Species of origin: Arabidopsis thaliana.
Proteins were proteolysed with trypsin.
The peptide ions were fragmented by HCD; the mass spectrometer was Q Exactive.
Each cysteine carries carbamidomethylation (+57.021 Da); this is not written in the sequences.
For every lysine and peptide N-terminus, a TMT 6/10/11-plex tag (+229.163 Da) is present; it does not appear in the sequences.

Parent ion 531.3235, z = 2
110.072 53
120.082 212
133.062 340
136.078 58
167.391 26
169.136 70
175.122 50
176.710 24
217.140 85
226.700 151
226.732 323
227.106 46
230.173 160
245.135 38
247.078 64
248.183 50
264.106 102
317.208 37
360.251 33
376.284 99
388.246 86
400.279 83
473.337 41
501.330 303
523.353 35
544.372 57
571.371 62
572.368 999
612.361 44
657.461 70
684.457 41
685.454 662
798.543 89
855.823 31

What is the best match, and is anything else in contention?
#1 SALAILMN [near certain, 99%]

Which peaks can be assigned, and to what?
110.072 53 ?
120.082 212 ?
133.062 340 y1
136.078 58 ?
167.391 26 ?
169.136 70 ?
175.122 50 ?
176.710 24 ?
217.140 85 internal LM-CO
226.700 151 ?
226.732 323 ?
227.106 46 ?
230.173 160 whole tag
245.135 38 internal LM
247.078 64 y2-NH3
248.183 50 ?
264.106 102 y2
317.208 37 b1
360.251 33 a2
376.284 99 ?
388.246 86 b2
400.279 83 ?
473.337 41 a3
501.330 303 b3
523.353 35 ?
544.372 57 a4
571.371 62 ?
572.368 999 b4
612.361 44 ?
657.461 70 a5
684.457 41 ?
685.454 662 b5
798.543 89 b6
855.823 31 ?

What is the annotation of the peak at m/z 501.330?
The peak at m/z 501.330 comes from b3, that is, the first 3 residues (SAL), charge 1+.

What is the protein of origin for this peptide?
Methylenetetrahydrofolate reductase (NADH) 2 (MTHFR2, O80585), residues 292 to 299; it is shared, with other genes numbering 3.

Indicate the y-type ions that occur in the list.
y1 and y2.

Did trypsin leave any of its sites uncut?
There are none.